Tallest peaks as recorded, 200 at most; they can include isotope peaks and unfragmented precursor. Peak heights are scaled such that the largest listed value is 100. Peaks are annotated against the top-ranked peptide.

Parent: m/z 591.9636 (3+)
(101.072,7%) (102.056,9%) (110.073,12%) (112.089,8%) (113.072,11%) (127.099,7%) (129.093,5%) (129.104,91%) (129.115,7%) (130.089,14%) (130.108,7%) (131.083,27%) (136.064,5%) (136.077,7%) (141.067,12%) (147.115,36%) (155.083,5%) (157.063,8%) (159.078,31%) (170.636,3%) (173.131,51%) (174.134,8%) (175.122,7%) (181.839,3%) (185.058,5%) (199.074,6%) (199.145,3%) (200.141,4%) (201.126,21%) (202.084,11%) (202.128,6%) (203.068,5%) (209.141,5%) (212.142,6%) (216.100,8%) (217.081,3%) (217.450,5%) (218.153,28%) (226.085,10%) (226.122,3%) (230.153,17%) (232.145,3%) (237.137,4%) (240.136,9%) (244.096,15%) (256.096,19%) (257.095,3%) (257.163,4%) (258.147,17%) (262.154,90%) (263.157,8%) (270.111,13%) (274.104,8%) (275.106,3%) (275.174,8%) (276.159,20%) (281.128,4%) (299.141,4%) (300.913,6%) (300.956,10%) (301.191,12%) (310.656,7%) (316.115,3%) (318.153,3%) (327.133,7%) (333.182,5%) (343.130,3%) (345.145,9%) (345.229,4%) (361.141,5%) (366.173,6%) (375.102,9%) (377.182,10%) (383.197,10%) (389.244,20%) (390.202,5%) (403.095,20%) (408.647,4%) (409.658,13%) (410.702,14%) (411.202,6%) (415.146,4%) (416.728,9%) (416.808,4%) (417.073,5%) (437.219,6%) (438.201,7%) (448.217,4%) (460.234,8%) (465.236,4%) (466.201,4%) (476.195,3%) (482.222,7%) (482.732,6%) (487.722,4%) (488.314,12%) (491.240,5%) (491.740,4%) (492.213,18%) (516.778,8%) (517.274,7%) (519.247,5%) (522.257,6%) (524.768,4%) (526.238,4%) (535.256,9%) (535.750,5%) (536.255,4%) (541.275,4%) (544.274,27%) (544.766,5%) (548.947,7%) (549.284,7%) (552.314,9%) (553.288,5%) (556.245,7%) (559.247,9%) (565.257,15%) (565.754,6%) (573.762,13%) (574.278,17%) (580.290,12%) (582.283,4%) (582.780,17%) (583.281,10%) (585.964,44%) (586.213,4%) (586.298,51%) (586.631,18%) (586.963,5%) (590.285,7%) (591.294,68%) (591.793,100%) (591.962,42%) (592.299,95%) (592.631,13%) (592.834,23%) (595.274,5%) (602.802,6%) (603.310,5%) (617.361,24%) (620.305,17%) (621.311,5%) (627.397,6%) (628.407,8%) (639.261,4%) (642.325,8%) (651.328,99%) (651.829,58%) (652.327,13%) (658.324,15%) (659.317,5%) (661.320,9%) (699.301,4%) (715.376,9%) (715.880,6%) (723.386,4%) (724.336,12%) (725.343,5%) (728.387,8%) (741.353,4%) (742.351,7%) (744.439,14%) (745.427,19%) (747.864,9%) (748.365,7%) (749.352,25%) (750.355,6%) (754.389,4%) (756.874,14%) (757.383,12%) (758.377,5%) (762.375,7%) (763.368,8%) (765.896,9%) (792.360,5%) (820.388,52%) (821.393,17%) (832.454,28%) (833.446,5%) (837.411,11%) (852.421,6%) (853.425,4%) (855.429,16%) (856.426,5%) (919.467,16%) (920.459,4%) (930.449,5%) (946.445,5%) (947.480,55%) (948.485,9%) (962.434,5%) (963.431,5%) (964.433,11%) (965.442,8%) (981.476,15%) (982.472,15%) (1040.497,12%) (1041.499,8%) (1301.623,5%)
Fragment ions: a1 102.06, R-17 immonium 112.09, R immonium 129.12, y1 175.12, a2 216.10, b2-18 226.09, b2 244.10, y2 262.15, y2 M+1 263.16, int(PGD) 270.11, y5(2+) 310.66, b3-18 327.13, b3 345.15, y6-18(2+) 366.17, y3 377.18, int(PGDI) 383.20, y7(2+) 410.70, y7(2+) M+1 411.20, y8(2+) 460.23, y4 492.21, y9(2+) 516.78, y15(3+) 548.95, y15(3+) M+1 549.28, parent-18(3+) 585.96, parent-17(3+) 586.30, parent-17(3+) M+1 586.63, parent-17(3+) M+2 586.96, parent(3+) 591.96, y11(2+) 602.80, y11(2+) M+1 603.31, y5 620.31, y5 M+1 621.31, y12-18(2+) 642.33, y12(2+) 651.33, y12(2+) M+1 651.83, y12(2+) M+2 652.33, y13(2+) 715.38, y13(2+) M+1 715.88, b7-18 724.34, b7-18 M+1 725.34, b7 742.35, b14-18(2+) 747.86, b14-18(2+) M+1 748.37, y6 749.35, y6 M+1 750.36, b14(2+) 756.87, y14(2+) 765.90, y7 820.39, y7 M+1 821.39, b8-18 837.41, b8 855.43, b8 M+1 856.43, y8 919.47
Candidates:
  ENTKPGDIVAEKDDSR, 90%
Mods: none
Formula: C72H120N22O30
Calculated mass: 1772.8541 Da
Precursor mass error: +8.4 ppm
Intensity explained: 35%
Observed mass: 1772.869 Da

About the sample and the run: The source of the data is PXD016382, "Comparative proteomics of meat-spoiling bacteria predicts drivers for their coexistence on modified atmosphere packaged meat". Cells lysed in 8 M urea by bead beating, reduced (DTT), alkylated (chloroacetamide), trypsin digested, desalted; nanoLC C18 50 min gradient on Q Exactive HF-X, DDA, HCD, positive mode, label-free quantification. Sample details: material: bacterial cells; medium: meat simulation medium; time: exponential growth phase. The proteins underwent trypsin digestion. MS instrument: Q Exactive HF-X | fragmentation: HCD.